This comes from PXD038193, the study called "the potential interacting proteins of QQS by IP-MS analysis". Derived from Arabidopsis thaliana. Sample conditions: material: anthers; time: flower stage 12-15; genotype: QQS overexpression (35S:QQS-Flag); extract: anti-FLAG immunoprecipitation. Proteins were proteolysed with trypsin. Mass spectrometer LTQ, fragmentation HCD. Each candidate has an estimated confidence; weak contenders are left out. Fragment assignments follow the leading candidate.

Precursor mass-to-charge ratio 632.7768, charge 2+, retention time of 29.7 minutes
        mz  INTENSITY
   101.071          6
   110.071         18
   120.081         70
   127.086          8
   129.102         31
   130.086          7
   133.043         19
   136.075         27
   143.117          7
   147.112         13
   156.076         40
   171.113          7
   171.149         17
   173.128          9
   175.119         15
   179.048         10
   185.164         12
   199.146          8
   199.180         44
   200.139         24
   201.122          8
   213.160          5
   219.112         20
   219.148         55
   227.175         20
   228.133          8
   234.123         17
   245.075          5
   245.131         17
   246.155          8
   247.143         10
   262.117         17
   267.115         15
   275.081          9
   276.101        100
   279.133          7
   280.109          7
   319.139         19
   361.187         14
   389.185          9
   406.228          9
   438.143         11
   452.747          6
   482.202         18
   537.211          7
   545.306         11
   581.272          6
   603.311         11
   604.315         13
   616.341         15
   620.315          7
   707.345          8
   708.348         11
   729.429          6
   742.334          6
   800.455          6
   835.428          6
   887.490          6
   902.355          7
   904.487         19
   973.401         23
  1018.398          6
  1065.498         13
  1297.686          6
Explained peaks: 110.071 (Imm-H); 120.081 (Imm-F); 133.043 (Imm-C(cam)); 136.075 (Imm-Y); 156.076 (y1); 219.148 (a2); 247.143 (b2); 319.139 (y2); 438.143 (internal-C[Carbamidomethyl]NY); 482.202 (y3); 537.211 (internal-VC[Carbamidomethyl]NY); 581.272 (y4); 1018.398 (y7)
Interpretation: FVC[Carbamidomethyl]NYVYYH (0.75); or something else (0.25)